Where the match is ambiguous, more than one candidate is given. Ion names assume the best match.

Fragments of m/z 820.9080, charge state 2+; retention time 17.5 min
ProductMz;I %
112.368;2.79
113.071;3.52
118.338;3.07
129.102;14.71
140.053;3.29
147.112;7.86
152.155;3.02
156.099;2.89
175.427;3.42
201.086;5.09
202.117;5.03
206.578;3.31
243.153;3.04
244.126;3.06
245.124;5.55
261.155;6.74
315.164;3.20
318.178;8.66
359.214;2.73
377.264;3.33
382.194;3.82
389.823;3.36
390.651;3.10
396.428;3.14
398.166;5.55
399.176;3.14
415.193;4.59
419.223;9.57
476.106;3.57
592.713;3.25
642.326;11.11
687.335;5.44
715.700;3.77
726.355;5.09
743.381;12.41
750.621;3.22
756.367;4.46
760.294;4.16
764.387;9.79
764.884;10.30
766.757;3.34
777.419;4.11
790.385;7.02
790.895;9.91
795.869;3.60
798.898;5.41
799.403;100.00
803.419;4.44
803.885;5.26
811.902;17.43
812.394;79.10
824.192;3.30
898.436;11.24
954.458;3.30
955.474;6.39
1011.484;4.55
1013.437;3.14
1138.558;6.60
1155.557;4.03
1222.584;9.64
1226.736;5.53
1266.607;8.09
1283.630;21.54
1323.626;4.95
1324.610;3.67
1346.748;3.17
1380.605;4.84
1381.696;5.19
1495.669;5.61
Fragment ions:
129.102: y1-H2O
147.112: y1
244.126: y2-NH3
261.155: y2
318.178: y3
419.223: y4
642.326: y13++
687.335: y7
726.355: b7-NH3
743.381: b7
811.902: precursor-H2O++
812.394: precursor-NH3++
898.436: y9
1011.484: b10
1138.558: y11-NH3
1155.557: y11
1222.584: b12
1266.607: y13-NH3
1283.630: y13
1323.626: b13
Matches:
#1 [Carbamyl]-ASRGATRPNGPNTGNK (good)
Molecular formula: C64H109N27O24; Mass error: -7.6 ppm; Intensity explained: 45%; From protein: Ras-related protein Rab-5A (RAB5A, P20339); Species: Homo sapiens; Measured neutral mass: 1639.801 Da; Order not shown by the fragments: A1-R3, G4-A5, T6-R7, P8-N9, P11-N12

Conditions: The biological material was derived from Homo sapiens. Digestion enzyme: trypsin. MS/MS fragmentation: HCD.